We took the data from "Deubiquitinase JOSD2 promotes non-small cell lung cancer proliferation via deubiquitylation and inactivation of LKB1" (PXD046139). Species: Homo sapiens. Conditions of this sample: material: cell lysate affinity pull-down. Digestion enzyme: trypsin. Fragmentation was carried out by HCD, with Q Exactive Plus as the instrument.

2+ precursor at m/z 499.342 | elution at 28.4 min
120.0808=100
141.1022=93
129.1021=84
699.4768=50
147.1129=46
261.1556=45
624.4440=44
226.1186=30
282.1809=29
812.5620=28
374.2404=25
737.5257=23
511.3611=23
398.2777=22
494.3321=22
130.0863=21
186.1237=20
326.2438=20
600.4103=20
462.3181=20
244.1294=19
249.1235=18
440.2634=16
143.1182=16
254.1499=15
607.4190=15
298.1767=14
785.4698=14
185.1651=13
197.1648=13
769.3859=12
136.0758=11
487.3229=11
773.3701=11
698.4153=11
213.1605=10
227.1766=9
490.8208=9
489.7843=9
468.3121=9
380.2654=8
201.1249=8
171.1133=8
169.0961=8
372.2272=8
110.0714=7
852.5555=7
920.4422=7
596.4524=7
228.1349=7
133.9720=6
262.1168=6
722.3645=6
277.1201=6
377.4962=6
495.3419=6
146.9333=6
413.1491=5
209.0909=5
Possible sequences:
* [Carbamidomethyl]-KLVLILNK [0.75]
* K[Carbamidomethyl]LVLILNK [0.15]
Localization is not certain.
Neutral mass: 996.669 Da
Peaks accounted for (top candidate):
mz,ion
147.1129,y1
261.1556,y2
374.2404,y3
487.3229,y4
600.4103,y5
699.4768,y6
812.5620,y7
186.1237,b1
398.2777,b3
511.3611,b4
624.4440,b5
737.5257,b6
129.1021,y1-H2O
130.0863,y1-NH3
244.1294,y2-NH3
282.1809,b2-NH3
380.2654,b3-H2O
494.3321,b4-NH3
607.4190,b5-NH3
596.4524,a5
185.1651,int(LV-CO)
213.1605,int(LV)
227.1766,int(LI)
228.1349,int(LN)
326.2438,int(LVL)